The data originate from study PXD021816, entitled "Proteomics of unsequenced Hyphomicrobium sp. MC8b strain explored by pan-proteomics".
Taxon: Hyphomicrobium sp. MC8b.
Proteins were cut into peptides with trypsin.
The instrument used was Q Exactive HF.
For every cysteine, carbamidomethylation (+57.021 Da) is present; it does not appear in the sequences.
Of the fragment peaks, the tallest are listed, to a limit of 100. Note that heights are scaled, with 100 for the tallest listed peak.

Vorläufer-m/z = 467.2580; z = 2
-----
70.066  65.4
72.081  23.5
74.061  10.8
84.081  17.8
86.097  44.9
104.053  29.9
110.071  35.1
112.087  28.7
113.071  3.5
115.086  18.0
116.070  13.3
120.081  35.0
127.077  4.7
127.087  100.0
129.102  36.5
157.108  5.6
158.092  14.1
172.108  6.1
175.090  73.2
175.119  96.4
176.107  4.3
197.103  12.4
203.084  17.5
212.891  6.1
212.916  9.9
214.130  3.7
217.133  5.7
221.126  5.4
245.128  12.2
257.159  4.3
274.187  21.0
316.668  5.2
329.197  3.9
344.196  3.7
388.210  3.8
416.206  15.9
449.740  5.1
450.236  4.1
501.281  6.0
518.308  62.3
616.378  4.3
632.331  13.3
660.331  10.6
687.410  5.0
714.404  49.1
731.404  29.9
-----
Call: AMGRPFVR
Assignment confidence: 90%
Formula: C41H68N14O9S | Calculated mass: 932.5014 Da | Error: +0.0 ppm | Explained intensity: 61% | Backbone bonds with an ion: 4 of 7
Peak labels:
  70.066 imm P
  72.081 imm V
  104.053 imm M
  112.087 imm R-NH3
  120.081 imm F
  157.108 y1-H2O
  158.092 y1-NH3
  175.090 a2
  175.119 y1
  203.084 b2
  214.130 internal-GR
  217.133 internal-PF-CO
  245.128 internal-PF
  257.159 y2-NH3
  274.187 y2
  329.197 y5-NH3 2+
  344.196 internal-PFV
  388.210 a4
  416.206 b4
  501.281 y4-NH3
  518.308 y4
  632.331 a6
  660.331 b6
  714.404 y6-NH3